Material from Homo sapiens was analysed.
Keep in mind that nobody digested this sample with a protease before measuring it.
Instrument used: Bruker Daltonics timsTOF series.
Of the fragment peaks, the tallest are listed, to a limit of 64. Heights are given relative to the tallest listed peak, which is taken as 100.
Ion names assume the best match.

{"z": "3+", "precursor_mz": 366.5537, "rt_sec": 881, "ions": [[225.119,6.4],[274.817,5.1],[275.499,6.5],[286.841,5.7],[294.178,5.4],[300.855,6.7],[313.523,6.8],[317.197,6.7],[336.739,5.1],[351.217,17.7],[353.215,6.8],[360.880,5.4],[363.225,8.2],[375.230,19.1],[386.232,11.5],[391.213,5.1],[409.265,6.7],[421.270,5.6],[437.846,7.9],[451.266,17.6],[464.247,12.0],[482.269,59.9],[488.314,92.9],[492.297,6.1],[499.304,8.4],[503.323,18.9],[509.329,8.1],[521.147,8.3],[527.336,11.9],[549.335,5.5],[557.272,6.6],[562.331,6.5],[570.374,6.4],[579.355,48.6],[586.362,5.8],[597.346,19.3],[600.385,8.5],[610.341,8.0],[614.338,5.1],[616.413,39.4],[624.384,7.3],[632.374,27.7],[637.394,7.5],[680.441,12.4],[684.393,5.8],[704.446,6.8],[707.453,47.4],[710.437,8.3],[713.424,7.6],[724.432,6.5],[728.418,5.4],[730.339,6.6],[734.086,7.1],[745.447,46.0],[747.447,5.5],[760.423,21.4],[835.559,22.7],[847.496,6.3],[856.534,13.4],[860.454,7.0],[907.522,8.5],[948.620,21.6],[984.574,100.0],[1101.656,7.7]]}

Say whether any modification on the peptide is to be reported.
Yep: cyclisation to pyroglutamate on the N-terminus.

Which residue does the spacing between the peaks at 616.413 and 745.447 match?
Peak-to-peak difference 129.034; matches glutamate (E), residue mass 129.043.

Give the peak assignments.
b2	225.119
b3	353.215
precursor-17^3+	360.880
y3	375.230
b4-18	464.247
b4	482.269
y4	488.314
precursor^2+	549.335
b5	610.341
y5	616.413
y6-17	728.418
y6	745.447
y7-17	856.534

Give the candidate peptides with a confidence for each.
[Gln->pyro-Glu]-QLKEKIKDL, 98%

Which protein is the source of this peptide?
Centrosomal protein of 290 kDa (CEP290, O15078), residues 2380 to 2388.

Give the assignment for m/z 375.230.
The m/z 375.230 peak is y3, meaning the last 3 residues (KDL), charge 1+.